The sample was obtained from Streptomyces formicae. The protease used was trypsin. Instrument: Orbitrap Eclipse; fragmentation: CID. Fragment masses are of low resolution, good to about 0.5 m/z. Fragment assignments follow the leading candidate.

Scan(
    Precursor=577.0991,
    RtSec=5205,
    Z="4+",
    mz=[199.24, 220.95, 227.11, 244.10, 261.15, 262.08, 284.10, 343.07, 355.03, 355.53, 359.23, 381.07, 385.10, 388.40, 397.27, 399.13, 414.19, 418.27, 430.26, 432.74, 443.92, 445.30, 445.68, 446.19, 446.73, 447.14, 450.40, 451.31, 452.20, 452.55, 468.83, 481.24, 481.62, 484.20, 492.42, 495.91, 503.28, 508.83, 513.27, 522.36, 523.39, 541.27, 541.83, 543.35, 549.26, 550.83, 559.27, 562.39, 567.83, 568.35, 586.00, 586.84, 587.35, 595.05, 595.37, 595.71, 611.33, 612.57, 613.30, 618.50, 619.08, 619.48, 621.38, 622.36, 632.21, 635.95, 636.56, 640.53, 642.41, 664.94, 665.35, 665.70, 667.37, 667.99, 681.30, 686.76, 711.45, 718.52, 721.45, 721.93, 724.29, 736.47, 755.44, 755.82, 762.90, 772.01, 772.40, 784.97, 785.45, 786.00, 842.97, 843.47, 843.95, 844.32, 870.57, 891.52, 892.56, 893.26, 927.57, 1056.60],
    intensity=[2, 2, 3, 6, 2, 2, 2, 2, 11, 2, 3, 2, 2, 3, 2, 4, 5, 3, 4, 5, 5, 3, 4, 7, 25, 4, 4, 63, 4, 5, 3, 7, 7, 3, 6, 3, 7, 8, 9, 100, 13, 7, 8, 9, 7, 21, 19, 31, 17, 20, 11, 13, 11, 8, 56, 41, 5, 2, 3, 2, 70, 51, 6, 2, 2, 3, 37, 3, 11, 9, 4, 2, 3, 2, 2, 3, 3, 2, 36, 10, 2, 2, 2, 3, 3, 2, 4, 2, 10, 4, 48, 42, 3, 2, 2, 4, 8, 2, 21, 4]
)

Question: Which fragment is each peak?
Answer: y2 (522.36); y1 (451.31); b13 2+ (842.97); b9 2+ (636.56); b11 2+ (721.45); y8 2+ (567.83); y2 isotope (523.39); b8 2+ (586.84); b12 2+ (785.45); b2-NH3 (543.35); b10 2+ (664.94); b14 2+ (892.56); y3 (621.38); y1 isotope (452.20); y3 isotope (622.36); y4 (736.47)

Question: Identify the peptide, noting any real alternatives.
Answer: (tmtpro)-RVDEVLGVVGLQDVAK(tmtpro)
Estimated confidence: high

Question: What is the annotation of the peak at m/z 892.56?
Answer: m/z 892.56 corresponds to b14 2+, i.e. the first 14 residues (RVDEVLGVVGLQDV), charge 2+.